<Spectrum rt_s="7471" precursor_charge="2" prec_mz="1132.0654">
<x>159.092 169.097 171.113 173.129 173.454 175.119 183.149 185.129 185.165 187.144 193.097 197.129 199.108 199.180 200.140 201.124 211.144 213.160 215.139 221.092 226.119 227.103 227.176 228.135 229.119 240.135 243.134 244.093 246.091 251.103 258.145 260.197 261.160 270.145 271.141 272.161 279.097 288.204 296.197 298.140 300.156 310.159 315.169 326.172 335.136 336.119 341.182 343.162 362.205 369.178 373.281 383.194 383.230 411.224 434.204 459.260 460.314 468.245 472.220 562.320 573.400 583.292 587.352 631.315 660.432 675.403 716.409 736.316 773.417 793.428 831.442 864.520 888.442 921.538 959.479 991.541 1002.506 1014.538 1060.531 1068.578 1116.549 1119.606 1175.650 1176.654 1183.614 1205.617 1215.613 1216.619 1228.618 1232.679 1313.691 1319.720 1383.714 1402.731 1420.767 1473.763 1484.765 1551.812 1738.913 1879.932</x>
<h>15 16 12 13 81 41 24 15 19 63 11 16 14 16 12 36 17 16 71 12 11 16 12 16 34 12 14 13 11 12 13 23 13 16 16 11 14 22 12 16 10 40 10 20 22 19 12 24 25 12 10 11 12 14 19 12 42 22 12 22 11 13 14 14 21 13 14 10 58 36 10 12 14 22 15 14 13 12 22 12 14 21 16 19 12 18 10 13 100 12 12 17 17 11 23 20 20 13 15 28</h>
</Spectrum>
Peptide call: TLVGNYMTSLDM[Oxidation]GGFSISLLK
Reliability: 90%
Molecular formula: C100H163N23O32S2; Theoretical neutral mass: 2262.1276 Da; Precursor error: -5.0 ppm; Matched intensity: 27%; Cleavages seen: 12 of 20; Taxon: Fusobacterium nucleatum; Precursor neutral mass: 2262.116 Da
Assignments:
m/z 187.14: a2
m/z 197.13: b2-18
m/z 215.14: b2
m/z 260.20: y2
m/z 271.14: int VGN
m/z 296.20: b3-18
m/z 335.14: int GNY
m/z 373.28: y3
m/z 434.20: int VGNY
m/z 460.31: y4
m/z 468.25: b5-17
m/z 573.40: y5
m/z 631.32: b6-17
m/z 660.43: y6
m/z 864.52: y8
m/z 921.54: y9
m/z 1068.58: y10
m/z 1119.61: y11-64
m/z 1183.61: y11
m/z 1319.72: y13-64
m/z 1383.71: y13
m/z 1420.77: y14-64
m/z 1484.77: y14
m/z 1551.81: y15-64
Another precursor seems to contribute: VENMGNFPIDYYFLTVNTK (2+, m/z 1133.04): b2 229.12, b3 343.16, y3 362.21, y5 562.32, y6 675.40, y12 1473.76

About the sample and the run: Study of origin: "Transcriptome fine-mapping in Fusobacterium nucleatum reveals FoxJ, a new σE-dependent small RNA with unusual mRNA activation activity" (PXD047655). The sample was prepared from Fusobacterium nucleatum subsp. nucleatum ATCC 23726. Recorded for this sample: strain: ATCC 23726; material: cells; genome: NZ_CP028109.1. Peptides were produced with trypsin as the protease. Fragmentation by HCD; spectra measured on Orbitrap Fusion.